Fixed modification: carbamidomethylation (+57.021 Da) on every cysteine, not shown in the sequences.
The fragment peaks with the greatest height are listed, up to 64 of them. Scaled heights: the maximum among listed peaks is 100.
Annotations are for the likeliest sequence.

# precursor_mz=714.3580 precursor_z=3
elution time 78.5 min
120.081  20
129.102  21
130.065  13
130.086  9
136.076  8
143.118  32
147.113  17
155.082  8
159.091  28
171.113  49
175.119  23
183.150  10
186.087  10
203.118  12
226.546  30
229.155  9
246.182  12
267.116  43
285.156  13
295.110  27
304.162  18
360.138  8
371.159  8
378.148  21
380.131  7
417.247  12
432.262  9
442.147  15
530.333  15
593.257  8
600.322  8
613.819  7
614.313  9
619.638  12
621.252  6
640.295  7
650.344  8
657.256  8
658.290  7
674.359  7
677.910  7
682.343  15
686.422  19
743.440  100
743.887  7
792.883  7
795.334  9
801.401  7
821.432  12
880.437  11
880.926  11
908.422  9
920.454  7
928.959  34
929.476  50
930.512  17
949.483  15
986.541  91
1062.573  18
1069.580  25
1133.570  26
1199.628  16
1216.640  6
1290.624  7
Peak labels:
147.113	y1
246.182	y2
432.262	y3
674.359	y5
821.432	y6
949.483	y7
1062.573	y8
1199.628	y9
600.322	y9 2+
743.887	y11 2+
801.401	y12 2+
880.437	y14 2+
928.959	y15 2+
619.638	y15 3+
171.113	b2
285.156	b3
129.102	y1-H2O
130.086	y1-NH3
229.155	y2-NH3
792.883	y12-NH3 2+
920.454	y15-NH3 2+
143.118	a2
371.159	int. PGTD
120.081	immonium F
159.091	immonium W
Candidate peptides:
1. VANPGTDTWHIQFNQWVK, 99%
Calculated mass: 2140.0490 Da; Matched intensity: 35%; Backbone bonds with an ion: 13 of 17; Species: Fervidobacterium pennivorans; Observed mass: 2140.052 Da

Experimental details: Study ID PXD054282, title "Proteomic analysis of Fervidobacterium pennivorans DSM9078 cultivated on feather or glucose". Organism of origin: Fervidobacterium pennivorans DSM 9078. The sample: strain: DSM 9078; genome: CP003260. Digestion was done with trypsin. The instrument in this experiment was Orbitrap Exploris 480.